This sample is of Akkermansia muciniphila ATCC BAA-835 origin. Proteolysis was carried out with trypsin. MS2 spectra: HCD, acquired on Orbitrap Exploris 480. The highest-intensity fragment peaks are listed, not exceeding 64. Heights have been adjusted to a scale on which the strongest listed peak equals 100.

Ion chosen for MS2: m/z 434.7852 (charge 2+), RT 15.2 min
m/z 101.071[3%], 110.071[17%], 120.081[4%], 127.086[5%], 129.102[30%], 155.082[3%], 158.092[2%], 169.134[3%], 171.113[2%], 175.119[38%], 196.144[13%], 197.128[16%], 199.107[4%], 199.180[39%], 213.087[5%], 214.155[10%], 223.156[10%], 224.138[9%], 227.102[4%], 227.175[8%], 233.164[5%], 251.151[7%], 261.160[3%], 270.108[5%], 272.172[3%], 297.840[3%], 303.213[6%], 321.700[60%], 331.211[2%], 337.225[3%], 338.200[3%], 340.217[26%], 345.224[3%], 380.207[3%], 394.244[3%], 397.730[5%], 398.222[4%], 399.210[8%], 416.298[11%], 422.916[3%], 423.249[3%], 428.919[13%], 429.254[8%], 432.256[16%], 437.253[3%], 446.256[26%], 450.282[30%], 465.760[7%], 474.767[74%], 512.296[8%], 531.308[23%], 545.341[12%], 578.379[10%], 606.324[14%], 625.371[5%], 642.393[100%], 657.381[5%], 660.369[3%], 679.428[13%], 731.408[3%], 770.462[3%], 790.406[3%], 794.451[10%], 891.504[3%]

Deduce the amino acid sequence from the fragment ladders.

Precursor (2+) at m/z 434.7852: neutral mass 867.556 Da.

Stepping through the y ions from the C-terminus, beginning from water plus a proton (19.018):
y1 175.119: +156.101 = R
y2 303.213: +128.094 = K
y3 416.298: +113.085 = L/I
y4 545.341: +129.043 = E
y5 642.393: +97.052 = P
What remains between the final y ion and the whole peptide (MH+)? 226.17 = maybe L/I + L/I

What the steps support is {226.17}PELKR; they leave the rest open. Any L could be I.

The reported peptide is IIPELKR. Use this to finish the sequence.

II weighs 226.168, for the gap of 226.17.
Peptide mass: 867.554 Da (calculated).

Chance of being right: 0.98
Marked peaks: y1 (175.119); y2 (303.213); y3 (416.298); y4 (545.341); y5 (642.393); y5^2+ (321.700); b2 (227.175); y1-NH3 (158.092); y5-NH3 (625.371); a2 (199.180)
Probable second peptide in the scan: HIFLDDKSAVR, 3+, precursor 434.24. Ions: b2 (251.151); y3 (345.224); b3 (398.222); y4 (432.256); y7 (790.406)